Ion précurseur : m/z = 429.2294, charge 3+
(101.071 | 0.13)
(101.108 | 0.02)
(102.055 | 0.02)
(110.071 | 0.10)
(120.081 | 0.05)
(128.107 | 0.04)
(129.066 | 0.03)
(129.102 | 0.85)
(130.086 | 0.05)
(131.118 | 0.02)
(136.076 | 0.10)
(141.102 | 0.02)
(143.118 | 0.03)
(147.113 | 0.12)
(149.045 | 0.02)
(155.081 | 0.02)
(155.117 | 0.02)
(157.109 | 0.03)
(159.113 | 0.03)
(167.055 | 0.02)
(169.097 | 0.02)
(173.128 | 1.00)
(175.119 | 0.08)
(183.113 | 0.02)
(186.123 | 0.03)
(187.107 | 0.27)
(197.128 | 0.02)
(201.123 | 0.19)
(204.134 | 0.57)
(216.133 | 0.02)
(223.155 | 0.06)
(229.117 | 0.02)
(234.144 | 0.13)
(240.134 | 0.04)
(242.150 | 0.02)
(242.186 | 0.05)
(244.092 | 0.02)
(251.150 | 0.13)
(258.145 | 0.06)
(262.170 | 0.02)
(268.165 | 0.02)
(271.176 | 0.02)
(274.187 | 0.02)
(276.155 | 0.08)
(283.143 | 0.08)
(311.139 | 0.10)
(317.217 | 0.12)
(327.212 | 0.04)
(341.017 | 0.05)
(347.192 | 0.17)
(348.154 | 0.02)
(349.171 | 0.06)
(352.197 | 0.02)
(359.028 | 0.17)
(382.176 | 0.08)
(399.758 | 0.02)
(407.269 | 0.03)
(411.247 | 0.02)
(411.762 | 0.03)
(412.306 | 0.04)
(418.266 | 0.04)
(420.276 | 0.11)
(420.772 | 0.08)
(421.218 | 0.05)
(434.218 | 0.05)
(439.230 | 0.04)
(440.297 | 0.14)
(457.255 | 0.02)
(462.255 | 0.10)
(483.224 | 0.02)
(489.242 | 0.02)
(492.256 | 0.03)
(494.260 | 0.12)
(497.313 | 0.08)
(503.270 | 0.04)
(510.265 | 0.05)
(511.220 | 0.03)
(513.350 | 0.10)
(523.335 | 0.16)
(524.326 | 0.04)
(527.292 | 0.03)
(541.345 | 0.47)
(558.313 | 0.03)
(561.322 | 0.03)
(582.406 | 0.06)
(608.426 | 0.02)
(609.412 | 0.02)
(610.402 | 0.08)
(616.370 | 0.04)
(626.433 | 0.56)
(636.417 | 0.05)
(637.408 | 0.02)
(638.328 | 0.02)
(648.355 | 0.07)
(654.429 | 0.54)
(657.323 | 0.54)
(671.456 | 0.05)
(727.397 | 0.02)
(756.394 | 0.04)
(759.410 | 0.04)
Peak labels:
ion	m/z
y1 +K	147.113
y2 +S	234.144
y3 +D	349.171
y4 +L	462.255
y5 +V	561.322
y6 +S	648.355
b2 +HL	251.150
b3 +T	352.197
b4 +S	439.230
b5 +A	510.265
b6 +Q	638.328
y1-H2O	129.102
y1-NH3	130.086
y2-H2O	216.133
b4-H2O	421.218
b5-H2O	492.256
a2	223.155
imm(Q)	101.071
imm(K)	101.108
imm(H)	110.071
Best candidate: HLTSAQSVLDSK
Confidence: high
Not ruled out: none found
Formula: C54H92N16O20; Theoretical neutral mass: 1284.6674 Da; Explained intensity: 21%; Bond coverage: 10 of 11; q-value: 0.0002; Order not shown by the fragments: H1-L2

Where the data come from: Derived from Mus musculus. The sample: genotype: wild type; material: bladder; extract: integral membrane fraction (carbonate-extracted); time: adult. The peptides result from digestion with trypsin.